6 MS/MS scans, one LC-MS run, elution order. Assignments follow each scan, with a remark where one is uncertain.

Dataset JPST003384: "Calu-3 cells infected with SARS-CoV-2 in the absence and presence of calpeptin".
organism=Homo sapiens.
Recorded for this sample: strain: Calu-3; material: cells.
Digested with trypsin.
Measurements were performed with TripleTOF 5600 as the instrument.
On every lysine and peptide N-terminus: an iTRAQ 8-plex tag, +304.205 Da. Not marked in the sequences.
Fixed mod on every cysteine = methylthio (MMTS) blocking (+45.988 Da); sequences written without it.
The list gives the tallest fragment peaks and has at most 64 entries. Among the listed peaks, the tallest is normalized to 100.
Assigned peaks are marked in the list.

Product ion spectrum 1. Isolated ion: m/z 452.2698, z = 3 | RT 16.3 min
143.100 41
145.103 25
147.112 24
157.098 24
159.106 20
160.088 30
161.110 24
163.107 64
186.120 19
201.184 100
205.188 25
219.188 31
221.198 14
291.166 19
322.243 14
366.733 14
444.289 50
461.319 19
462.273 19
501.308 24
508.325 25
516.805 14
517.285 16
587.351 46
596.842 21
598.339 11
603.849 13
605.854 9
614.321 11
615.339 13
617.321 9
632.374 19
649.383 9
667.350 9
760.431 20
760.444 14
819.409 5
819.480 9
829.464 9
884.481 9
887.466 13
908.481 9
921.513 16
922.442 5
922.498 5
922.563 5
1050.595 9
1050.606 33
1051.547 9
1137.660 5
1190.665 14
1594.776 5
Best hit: no peptide assigned

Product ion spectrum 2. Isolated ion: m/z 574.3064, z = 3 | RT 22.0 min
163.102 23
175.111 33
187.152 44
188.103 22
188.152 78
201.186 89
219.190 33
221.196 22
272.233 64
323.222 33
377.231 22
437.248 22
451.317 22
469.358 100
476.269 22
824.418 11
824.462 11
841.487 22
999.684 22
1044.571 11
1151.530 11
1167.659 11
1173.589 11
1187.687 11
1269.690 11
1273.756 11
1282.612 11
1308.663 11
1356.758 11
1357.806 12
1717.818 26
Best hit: none found

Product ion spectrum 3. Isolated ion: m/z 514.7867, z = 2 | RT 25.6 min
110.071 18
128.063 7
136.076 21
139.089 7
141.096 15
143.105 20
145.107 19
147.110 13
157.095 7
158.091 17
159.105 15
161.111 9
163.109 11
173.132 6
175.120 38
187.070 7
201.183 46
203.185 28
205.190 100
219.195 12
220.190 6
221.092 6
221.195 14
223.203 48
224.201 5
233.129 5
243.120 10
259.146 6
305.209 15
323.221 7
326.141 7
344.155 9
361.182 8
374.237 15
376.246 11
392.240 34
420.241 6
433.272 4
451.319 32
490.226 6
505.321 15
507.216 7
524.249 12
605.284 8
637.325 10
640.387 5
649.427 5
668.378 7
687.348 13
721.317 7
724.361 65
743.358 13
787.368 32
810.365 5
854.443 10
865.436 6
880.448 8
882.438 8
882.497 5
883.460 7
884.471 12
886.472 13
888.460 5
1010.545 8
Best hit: no reliable match

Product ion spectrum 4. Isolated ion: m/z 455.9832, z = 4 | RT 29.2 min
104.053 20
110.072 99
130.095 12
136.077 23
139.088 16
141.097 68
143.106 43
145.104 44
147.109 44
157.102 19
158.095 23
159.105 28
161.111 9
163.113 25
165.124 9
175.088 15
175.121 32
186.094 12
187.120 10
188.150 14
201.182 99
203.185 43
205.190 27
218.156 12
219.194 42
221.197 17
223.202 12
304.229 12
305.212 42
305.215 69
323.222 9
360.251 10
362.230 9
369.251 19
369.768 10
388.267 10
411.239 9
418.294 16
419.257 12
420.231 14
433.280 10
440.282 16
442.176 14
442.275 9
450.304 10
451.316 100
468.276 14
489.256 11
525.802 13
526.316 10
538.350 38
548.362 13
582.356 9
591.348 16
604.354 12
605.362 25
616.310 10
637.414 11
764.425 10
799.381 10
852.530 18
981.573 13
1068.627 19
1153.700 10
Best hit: no reliable match

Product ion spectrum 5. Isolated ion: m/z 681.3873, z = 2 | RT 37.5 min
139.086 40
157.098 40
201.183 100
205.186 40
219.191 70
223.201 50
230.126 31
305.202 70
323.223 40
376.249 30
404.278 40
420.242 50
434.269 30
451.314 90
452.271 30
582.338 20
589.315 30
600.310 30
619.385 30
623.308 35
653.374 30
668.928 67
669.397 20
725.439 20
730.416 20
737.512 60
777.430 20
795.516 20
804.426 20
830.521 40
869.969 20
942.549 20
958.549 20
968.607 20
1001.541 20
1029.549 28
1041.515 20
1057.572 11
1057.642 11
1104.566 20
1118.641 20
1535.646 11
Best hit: unknown

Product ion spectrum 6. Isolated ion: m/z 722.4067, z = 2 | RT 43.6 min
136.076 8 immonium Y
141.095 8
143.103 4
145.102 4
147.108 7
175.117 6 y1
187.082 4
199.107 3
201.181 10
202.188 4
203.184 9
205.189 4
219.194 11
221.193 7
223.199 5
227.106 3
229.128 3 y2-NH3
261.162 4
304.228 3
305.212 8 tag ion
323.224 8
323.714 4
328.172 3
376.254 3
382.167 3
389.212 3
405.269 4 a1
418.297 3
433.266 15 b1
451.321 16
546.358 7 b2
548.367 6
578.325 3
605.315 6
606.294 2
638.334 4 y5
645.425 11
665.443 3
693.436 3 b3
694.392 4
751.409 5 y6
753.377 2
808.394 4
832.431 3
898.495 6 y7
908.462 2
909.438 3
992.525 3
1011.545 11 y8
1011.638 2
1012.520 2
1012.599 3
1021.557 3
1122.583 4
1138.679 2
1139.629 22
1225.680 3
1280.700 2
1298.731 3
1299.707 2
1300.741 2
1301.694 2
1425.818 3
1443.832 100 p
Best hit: QLFLQTYAR
Chance of being right: 25%